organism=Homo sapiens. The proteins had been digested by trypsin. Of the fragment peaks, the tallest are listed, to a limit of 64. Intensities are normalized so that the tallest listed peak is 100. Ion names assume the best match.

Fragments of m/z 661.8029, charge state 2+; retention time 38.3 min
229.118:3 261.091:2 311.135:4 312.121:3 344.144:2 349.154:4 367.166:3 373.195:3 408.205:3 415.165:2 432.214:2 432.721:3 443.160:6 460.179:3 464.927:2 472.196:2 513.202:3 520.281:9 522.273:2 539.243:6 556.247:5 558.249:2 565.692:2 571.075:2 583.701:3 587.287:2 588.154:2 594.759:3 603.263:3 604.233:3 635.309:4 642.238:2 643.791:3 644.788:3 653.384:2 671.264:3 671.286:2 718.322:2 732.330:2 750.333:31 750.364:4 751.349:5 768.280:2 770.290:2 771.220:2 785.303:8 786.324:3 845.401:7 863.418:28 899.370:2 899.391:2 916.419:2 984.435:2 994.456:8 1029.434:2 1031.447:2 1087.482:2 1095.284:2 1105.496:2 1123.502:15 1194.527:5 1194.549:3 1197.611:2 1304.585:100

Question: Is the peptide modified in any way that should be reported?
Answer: No.

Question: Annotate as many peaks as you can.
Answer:
  520.281 y4
  635.309 y5
  750.333 y6
  863.418 y7
  432.214 y7 2+
  994.456 y8
  1123.502 y9
  1194.527 y10
  460.179 b4
  916.419 b8
  732.330 y6-H2O
  845.401 y7-H2O
  1105.496 y9-H2O
  311.135 b3-H2O
  312.121 b3-NH3
  443.160 b4-NH3
  556.247 b5-NH3
  671.264 b6-NH3
  785.303 b7-H2O
  899.391 b8-NH3
  1029.434 b9-H2O
  229.118 LD internal
  261.091 EM internal
  344.144 LDD internal

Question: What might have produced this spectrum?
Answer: {"QAEMLDDLMEK": "99%"}

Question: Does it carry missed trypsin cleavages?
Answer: Zero missed sites.